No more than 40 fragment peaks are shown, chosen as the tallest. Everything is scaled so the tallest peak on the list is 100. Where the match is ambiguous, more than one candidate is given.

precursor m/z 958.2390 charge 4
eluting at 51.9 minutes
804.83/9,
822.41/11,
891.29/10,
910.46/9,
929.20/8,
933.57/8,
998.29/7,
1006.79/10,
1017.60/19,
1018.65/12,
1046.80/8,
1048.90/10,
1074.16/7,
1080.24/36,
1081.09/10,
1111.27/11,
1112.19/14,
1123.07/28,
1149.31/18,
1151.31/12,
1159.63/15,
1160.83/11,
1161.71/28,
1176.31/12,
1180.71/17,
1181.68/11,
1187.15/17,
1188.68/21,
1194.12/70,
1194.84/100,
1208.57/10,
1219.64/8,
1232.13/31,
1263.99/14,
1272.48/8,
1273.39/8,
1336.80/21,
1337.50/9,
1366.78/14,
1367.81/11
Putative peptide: HLVDEPQNLIKQNC[+71.0371]DQFEKLGEYGFQNALIVR [moderate, 65%]
Measured neutral mass: 3828.927 Da
Assigned peaks:
- 822.41: b20+++
- 891.29: y22+++
- 929.20: y23+++
- 933.57: b8+
- 1006.79: y17++ or b25+++
- 1017.60: y9+
- 1018.65: y9+ 13C
- 1046.80: b9+
- 1112.19: b18++
- 1151.31: y19++
- 1159.63: b10+
- 1176.31: b19++
- 1180.71: y10+
- 1181.68: y10+ 13C
- 1194.12: y30+++
- 1208.57: y20++
- 1219.64: b31+++
- 1272.48: y21++
- 1366.78: y12+
- 1367.81: y12+ 13C

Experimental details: Taxon: Staphylococcus aureus. The proteins were cleaved with trypsin. For these measurements the instrument was LTQ Orbitrap Elite and fragmentation was done by CID. Fragment m/z values are accurate only to about 0.5.